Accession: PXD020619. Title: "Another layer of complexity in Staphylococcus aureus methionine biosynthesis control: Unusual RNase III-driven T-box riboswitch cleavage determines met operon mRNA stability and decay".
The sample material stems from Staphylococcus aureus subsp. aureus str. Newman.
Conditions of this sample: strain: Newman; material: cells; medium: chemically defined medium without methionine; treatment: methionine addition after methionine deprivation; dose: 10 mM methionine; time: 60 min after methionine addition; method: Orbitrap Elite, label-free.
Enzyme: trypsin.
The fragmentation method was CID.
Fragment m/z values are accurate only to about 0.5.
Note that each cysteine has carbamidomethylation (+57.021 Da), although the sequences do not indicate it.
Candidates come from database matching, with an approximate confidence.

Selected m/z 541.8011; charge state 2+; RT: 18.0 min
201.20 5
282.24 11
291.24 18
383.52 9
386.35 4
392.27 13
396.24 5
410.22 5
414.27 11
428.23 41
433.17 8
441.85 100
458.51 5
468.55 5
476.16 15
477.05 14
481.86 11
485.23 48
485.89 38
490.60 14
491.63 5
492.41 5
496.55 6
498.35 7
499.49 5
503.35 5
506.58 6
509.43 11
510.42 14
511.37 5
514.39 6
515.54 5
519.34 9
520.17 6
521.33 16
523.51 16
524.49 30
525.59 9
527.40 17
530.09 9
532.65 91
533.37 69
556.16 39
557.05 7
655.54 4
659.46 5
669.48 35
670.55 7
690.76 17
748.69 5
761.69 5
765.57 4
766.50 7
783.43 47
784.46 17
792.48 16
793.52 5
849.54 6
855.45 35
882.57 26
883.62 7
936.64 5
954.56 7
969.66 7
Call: LSVNIQHGSK [very high]
Mods: none
Theoretical neutral mass: 1081.5880 Da
Error: -0.3 ppm
Explained intensity: 61%
Cleavages seen: 9 of 9
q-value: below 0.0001
Order not shown by the fragments: none
Fragment annotation: 441.85 [y8(2+)], 532.65 [parent-H2O(2+)], 485.23 [y9(2+)], 783.43 [y7], 428.23 [y4], 556.16 [y5], 669.48 [y6], 882.57 [y8], 291.24 [y3], 527.40 [b5], 784.46 [y7 isotope], 792.48 [b7], 510.42 [b5-NH3], 392.27 [y7(2+)], 509.43 [b5-H2O], 282.24 [b3-H2O], 414.27 [b4], 883.62 [y8 isotope], 557.05 [y5 isotope], 670.55 [y6 isotope], 969.66 [y9], 766.50 [y7-NH3], 849.54 [b8], 793.52 [b7 isotope], 936.64 [b9], 201.20 [b2], 396.24 [b4-H2O], 410.22 [y4-H2O], 511.37 [b5-NH3 isotope], 655.54 [b6], 386.35 [a4]